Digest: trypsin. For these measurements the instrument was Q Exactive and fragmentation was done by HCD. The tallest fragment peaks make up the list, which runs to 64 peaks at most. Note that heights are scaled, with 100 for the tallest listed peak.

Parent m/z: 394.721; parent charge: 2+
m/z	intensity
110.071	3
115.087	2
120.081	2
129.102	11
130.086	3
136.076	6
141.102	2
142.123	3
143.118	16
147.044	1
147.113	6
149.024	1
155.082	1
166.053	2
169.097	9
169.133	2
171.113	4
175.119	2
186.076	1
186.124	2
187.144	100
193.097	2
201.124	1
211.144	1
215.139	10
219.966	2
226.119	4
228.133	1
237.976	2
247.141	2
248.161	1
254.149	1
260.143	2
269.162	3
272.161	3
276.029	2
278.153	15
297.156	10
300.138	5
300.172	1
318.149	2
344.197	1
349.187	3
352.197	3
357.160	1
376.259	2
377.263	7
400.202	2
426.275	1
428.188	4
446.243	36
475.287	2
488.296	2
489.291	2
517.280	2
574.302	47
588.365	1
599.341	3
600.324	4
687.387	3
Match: TLGAPAMK
ID confidence: firm
Explained intensity: 78% | Observed mass: 787.427 Da | Order taken from the database: none
Annotated peaks:
147.113 y1+
278.153 y2+
349.187 y3+
446.243 y4+
517.280 y5+
574.302 y6+
687.387 y7+
344.197 y7++
215.139 b2+
272.161 b3+
129.102 y1-H2O+
130.086 y1-NH3+
260.143 y2-H2O+
254.149 b3-H2O+
187.144 a2+
141.102 int. AP-CO
143.118 int. LG-CO
169.097 int. AP
171.113 int. LG
226.119 int. GAP
297.156 int. GAPA
300.138 int. PAM